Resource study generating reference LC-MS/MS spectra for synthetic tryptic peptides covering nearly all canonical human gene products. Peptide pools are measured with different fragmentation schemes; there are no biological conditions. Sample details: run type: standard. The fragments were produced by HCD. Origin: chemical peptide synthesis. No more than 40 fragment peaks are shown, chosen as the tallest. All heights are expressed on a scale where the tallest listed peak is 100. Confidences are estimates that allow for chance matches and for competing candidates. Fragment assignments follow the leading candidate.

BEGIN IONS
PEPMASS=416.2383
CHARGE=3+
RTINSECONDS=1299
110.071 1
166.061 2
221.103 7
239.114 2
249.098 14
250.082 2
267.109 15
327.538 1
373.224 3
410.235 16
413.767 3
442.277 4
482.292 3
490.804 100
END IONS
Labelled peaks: y7 2+ = 413.767, y8 2+ = 442.277, y9 2+ = 490.804, y9 3+ = 327.538, y10 3+ = 373.224, b2 = 267.109, y9-NH3 2+ = 482.292, b2-H2O = 249.098, a2 = 239.114, prec-H2O 3+ = 410.235, Imm-H = 110.071
Peptide call: EHPGPALLRTR
Match confidence: fairly high
Alternative assignments: none
Formula: C54H91N19O15
Monoisotopic mass: 1245.6942 Da
Error: -0.9 ppm
Share of listed intensity explained: 94%
Cleavages seen: 4 of 10
Measured neutral mass: 1245.693 Da